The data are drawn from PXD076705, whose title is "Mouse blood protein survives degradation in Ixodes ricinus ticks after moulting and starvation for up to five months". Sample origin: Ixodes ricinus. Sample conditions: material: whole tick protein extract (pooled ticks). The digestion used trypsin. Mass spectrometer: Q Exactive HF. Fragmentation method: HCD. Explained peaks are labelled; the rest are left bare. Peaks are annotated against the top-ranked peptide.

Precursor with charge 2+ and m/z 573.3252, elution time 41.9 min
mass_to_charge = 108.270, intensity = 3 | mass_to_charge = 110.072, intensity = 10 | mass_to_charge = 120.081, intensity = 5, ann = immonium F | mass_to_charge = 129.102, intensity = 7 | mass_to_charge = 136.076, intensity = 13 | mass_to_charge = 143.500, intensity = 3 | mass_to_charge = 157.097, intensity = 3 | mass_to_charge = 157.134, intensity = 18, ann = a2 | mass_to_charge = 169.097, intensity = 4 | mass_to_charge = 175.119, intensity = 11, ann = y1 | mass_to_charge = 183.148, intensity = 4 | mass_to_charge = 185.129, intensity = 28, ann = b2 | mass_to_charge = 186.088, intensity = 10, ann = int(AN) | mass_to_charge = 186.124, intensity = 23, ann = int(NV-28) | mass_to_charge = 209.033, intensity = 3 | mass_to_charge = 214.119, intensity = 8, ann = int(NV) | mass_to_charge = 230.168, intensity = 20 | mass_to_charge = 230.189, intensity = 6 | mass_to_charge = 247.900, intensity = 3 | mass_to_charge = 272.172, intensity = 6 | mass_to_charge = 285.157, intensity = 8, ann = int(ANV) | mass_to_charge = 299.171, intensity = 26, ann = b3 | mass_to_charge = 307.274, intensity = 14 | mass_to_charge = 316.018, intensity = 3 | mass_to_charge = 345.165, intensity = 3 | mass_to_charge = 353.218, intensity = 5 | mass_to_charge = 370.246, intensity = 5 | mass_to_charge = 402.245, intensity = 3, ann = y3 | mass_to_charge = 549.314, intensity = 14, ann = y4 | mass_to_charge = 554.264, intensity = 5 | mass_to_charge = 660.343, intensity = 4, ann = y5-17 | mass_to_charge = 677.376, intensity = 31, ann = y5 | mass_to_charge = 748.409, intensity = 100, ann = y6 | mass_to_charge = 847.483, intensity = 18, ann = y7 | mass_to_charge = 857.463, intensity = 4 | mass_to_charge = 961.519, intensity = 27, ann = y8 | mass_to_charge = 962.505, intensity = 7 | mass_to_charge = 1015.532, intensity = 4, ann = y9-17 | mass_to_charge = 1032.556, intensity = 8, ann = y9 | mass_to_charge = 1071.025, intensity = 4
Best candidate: LANVAQFNLR
Probability: 0.99
Not ruled out: n/a
Mods: none | Theoretical neutral mass: 1144.6353 Da | Precursor mass error: +0.5 ppm | Share of listed intensity explained: 72% | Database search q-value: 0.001 | Observed mass: 1144.636 Da